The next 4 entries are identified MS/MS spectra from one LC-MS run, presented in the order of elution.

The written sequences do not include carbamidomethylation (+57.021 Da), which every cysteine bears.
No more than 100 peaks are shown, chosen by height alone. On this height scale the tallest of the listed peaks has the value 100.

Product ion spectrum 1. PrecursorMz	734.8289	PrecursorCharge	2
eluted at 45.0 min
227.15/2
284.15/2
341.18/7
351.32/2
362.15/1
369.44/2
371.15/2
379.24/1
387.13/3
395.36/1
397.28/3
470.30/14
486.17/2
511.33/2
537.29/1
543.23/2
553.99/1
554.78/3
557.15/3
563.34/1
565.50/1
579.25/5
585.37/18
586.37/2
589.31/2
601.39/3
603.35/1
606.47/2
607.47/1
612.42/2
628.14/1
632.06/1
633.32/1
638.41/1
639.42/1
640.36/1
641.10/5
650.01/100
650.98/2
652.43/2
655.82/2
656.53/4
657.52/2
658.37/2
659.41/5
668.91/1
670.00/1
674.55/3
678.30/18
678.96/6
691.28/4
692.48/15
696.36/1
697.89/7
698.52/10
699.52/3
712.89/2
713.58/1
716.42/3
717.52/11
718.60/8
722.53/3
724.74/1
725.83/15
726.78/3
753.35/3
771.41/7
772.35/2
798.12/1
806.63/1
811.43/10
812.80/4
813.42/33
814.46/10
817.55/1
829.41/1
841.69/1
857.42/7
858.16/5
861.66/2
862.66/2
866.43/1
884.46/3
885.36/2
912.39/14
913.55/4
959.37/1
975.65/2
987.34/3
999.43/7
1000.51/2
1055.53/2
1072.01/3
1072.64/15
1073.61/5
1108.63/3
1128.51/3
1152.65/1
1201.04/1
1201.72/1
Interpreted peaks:
  341.18 y2
  470.30 y3
  585.37 y4
  698.52 y5
  813.42 y6
  912.39 y7
  1072.64 y8
  601.39 y9 2+
  650.01 y10 2+
  678.30 y11 2+
  397.28 b4
  557.15 b5
  656.53 b6
  771.41 b7
  884.46 b8
  999.43 b9
  1128.51 b10
  753.35 b7-H2O
  725.83 precursor-H2O 2+
  586.37 y4 iso1
  657.52 b6 iso1
  699.52 y5 iso1
  772.35 b7 iso1
  814.46 y6 iso1
  885.36 b8 iso1
  913.55 y7 iso1
  1000.51 b9 iso1
  1073.61 y8 iso1
Sequence: IGPECVDIDECR(+6)
Probability correct: 0.99
Calculated mass: 1467.6429 Da
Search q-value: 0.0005

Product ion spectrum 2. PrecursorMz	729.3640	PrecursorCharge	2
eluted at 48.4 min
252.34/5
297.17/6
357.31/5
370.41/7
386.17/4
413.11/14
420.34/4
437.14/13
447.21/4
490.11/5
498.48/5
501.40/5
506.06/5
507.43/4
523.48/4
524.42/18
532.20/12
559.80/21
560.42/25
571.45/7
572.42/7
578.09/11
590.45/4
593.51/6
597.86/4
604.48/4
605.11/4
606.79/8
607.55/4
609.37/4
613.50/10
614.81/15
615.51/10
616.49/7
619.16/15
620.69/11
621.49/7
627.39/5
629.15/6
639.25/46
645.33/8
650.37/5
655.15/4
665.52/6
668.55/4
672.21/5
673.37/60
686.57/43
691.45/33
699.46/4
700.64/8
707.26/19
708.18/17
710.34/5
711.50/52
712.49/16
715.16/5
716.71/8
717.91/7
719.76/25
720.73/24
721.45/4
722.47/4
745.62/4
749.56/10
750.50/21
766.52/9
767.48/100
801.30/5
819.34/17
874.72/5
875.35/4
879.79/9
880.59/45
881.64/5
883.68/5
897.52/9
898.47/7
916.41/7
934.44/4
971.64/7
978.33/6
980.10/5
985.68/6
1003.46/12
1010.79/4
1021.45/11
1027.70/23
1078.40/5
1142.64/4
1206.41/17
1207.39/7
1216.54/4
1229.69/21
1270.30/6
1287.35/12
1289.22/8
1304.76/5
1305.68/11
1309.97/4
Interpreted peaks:
  252.34 y2
  437.14 y4
  524.42 y5
  639.25 y6
  767.48 y7
  880.59 y8
  1027.70 y9
  1142.64 y10
  1229.69 y11
  615.51 y11 2+
  578.09 b5
  691.45 b6
  819.34 b7
  934.44 b8
  1021.45 b9
  1078.40 b10
  1206.41 b11
  1305.68 b12
  420.34 y4-NH3
  507.43 y5-NH3
  749.56 y7-H2O
  750.50 y7-NH3
  413.11 b4-H2O
  560.42 b5-H2O
  673.37 b6-H2O
  916.41 b8-H2O
  1003.46 b9-H2O
  881.64 y8 iso1
  1207.39 b11 iso1
Sequence: EVSDFIQDSGQVK(+6)
Probability correct: 0.99
Calculated mass: 1456.7141 Da
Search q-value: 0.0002

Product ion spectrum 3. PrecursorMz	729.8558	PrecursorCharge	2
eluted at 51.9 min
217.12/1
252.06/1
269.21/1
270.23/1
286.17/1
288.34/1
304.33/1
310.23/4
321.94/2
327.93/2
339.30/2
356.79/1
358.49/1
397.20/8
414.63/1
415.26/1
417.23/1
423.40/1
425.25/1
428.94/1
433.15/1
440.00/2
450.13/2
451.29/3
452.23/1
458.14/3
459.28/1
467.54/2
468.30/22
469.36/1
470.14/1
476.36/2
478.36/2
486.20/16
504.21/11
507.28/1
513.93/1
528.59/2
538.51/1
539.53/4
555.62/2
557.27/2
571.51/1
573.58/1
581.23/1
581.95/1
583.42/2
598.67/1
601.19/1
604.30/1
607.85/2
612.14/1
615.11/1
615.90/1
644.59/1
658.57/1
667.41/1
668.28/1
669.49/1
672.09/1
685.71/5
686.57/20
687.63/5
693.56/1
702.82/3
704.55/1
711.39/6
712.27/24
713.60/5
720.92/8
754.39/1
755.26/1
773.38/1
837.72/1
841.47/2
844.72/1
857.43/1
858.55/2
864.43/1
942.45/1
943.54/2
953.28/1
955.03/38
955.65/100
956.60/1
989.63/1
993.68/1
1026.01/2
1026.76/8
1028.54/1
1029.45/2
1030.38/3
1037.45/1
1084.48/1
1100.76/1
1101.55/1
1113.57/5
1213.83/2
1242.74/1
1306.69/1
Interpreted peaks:
  339.30 y3
  539.53 y5
  686.57 y6
  858.55 y8
  955.65 y9
  1026.76 y10
  1113.57 y11
  504.21 b5
  841.47 y8-NH3
  486.20 b5-H2O
  583.42 b6-H2O
  720.92 precursor-H2O 2+
  687.63 y6 iso1
  956.60 y9 iso1
Sequence: ESESAPGDFSLSVK(+6)
Probability correct: 0.99
Calculated mass: 1457.6981 Da
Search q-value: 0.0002

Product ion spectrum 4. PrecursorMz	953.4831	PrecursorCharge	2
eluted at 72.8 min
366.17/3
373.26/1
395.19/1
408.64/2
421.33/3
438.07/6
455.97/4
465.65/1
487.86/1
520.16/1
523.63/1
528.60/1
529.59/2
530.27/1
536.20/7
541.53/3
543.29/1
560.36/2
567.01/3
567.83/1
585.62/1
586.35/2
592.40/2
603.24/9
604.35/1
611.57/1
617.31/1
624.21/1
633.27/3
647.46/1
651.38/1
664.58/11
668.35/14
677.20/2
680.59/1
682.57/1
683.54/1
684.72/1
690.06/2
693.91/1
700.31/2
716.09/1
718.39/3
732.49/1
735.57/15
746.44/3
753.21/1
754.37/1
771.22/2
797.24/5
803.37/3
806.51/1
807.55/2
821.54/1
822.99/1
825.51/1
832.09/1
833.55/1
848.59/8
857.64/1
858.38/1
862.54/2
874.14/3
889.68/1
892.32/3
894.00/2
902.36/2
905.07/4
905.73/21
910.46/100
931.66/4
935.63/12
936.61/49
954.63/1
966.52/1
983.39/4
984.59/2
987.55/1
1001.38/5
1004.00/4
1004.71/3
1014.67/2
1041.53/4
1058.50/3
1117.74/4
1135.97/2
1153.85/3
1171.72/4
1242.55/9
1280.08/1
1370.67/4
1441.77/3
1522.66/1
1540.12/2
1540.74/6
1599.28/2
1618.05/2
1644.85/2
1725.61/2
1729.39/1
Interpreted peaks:
  366.17 y3
  536.20 y5
  664.58 y6
  735.57 y7
  848.59 y8
  905.73 y9
  1004.71 y10
  1117.74 y11
  1001.38 b9
  1058.50 b10
  1171.72 b11
  1242.55 b12
  1370.67 b13
  1441.77 b14
  1540.74 b15
  718.39 y7-NH3
  983.39 b9-H2O
  1041.53 b10-NH3
  984.59 b9-H2O iso1
Sequence: NEEDATELVGLAQAVNAR(+6)
Probability correct: 0.99
Calculated mass: 1904.9535 Da
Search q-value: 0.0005

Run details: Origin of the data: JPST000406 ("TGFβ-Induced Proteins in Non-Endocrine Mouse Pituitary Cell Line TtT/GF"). In terms of species, the sample is from Mus musculus. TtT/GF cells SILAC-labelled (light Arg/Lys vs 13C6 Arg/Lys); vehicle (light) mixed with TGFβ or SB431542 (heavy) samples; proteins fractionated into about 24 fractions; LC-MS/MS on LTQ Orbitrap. The sample: strain: TtT/GF; material: cultured cells; silac mix: vehicle (light) and SB431542 TGFβ receptor I inhibitor (heavy); fraction: fraction 2. Proteins were cut into peptides with trypsin. MS/MS acquired on LTQ Orbitrap. Low-resolution MS/MS; allow 0.5 m/z on fragment masses.